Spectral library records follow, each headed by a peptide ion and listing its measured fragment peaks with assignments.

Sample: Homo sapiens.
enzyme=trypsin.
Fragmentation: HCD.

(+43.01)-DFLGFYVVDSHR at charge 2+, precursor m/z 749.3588
(104.543,3); (107.446,4); (120.081,100) "immonium F"; (129.102,21); (130.086,5);
(136.076,15) "immonium Y"; (147.113,8); (157.098,4); (175.119,29) "y1"; (228.134,5);
(234.547,4); (278.116,5) "a2"; (306.108,38) "b2"; (316.665,3); (327.739,3);
(391.198,4) "a3"; (399.211,28) "y3"; (419.192,14) "b3"; (422.275,3); (433.210,4);
(454.202,4); (476.215,24) "b4"; (514.236,14) "y4"; (569.756,3); (613.303,16) "y5";
(712.372,18) "y6"; (816.153,4); (875.439,27) "y7"; (876.430,13); (1079.528,35) "y9";
(1080.515,18); (1237.667,4)
Certainty: 0.99

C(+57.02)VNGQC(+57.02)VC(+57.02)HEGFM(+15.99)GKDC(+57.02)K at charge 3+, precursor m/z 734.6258
(161.038,7); (169.098,6); (172.071,3) "internal NG"; (175.119,3); (186.123,3) "internal GK";
(187.090,8); (214.118,2) "internal VN"; (215.085,19); (226.154,2); (232.112,100) "a2";
(234.108,4); (243.080,2); (260.107,15) "b2"; (289.133,3) "y2-H2O"; (298.097,2) "internal C(+57.02)H";
(300.130,5) "internal NGQ"; (307.143,27) "y2"; (374.149,4) "b3"; (422.170,8) "y3"; (542.204,2) "b5-NH3";
(562.828,2); (606.342,2); (607.285,4) "y5"; (608.298,2); (636.309,5);
(663.316,4); (672.324,7); (679.820,5); (690.322,4) "y6-CH4SO"; (693.273,2);
(714.368,5); (718.362,2); (726.355,2); (727.365,8); (736.371,54);
(770.451,6); (790.326,4) "y13-CH4SO²⁺"; (822.324,4) "y13²⁺"; (854.358,2); (856.322,2);
(883.364,5); (894.414,7) "y8-CH4SO"; (914.861,2) "y15²⁺"; (915.862,2); (931.381,4);
(939.887,7) "y16-CH4SO²⁺"; (958.414,5) "y8"; (963.373,2) "y16-NH3²⁺"; (971.891,2) "y16²⁺"; (972.388,5);
(1023.451,4) "y9-CH4SO"; (1084.435,3); (1088.448,2); (1124.641,3); (1160.502,5);
(1161.491,3); (1169.525,2); (1197.520,8); (1224.504,4) "y10"; (1271.603,3);
(1320.528,4); (1325.625,4); (1384.551,2) "y11"; (1419.617,3) "y12-CH4SO"
Certainty: 0.99

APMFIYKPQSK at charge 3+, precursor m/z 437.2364
(100.111,22); (104.052,17) "immonium M"; (120.080,45) "immonium F"; (129.102,78) "y1-H2O"; (130.086,11) "y1-NH3";
(136.075,27) "immonium Y"; (141.102,37) "a2"; (147.113,24) "y1"; (153.102,18); (155.117,19);
(157.133,25); (169.096,22) "b2"; (175.119,11); (183.112,13); (185.128,16);
(187.144,27); (200.139,15); (201.105,67); (204.133,19); (215.139,14);
(219.116,53); (226.118,20); (229.101,38); (230.132,25) "y4²⁺"; (233.165,34);
(234.145,18) "y2"; (247.111,31); (251.121,39); (279.114,31); (292.166,19);
(314.170,11); (337.152,13); (338.153,18); (344.200,15); (359.206,12);
(360.196,13); (375.713,12) "y6²⁺"; (376.166,50) "internal PMF"; (387.234,19); (413.558,65) "y10³⁺";
(432.256,15) "y7²⁺"; (433.731,17); (459.255,100) "y4"; (476.252,86); (489.255,19) "internal PMFI";
(505.785,46) "y8²⁺"; (512.298,13); (550.343,14); (562.762,22); (571.305,39) "y9²⁺";
(587.351,26) "y5"; (598.285,15); (619.841,18) "y10²⁺"; (627.320,26); (745.448,29);
(750.413,55) "y6"; (797.437,12); (854.450,41); (863.500,35) "y7"; (864.529,12);
(865.514,12); (882.418,16); (1010.565,34) "y8"; (1011.609,13)
Certainty: 0.99

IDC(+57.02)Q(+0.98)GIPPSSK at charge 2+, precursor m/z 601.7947
(110.072,2); (129.103,25) "y1-H2O"; (130.087,5) "y1-NH3"; (134.027,3); (147.114,8) "y1";
(173.129,4); (175.120,2); (179.049,3); (183.114,3); (185.165,3);
(186.124,6); (187.108,4); (201.124,8) "a2"; (215.103,3); (229.119,14) "b2";
(234.146,3) "y2"; (248.161,5); (257.101,7); (258.145,5) "y5²⁺"; (273.030,2);
(282.145,3) "internal PPS"; (284.010,4); (290.081,5) "internal C(+57.02)Q(+0.98)"; (299.172,3); (316.151,2);
(321.178,4) "y3"; (327.167,3); (341.146,4); (347.103,5) "internal C(+57.02)Q(+0.98)G"; (370.688,3);
(387.189,9); (390.135,3); (418.232,8) "y4"; (440.215,4); (454.985,3);
(462.130,6) "internal DC(+57.02)Q(+0.98)G"; (468.981,2); (472.765,4); (496.999,7); (497.275,10) "y5-H2O";
(507.976,3); (515.285,100) "y5"; (522.303,2); (522.801,3); (547.219,3) "a5";
(558.190,3) "b5-NH3"; (575.216,6) "b5"; (579.815,4); (616.298,2); (628.366,3) "y6";
(630.300,3); (630.799,5); (685.390,15) "y7"; (687.368,13); (796.423,6) "y8-H2O";
(813.454,3); (816.427,3); (872.490,3); (873.484,6); (914.464,2);
(944.524,4); (945.515,3); (974.467,4) "y9"; (1089.493,4) "y10"
Certainty: 0.99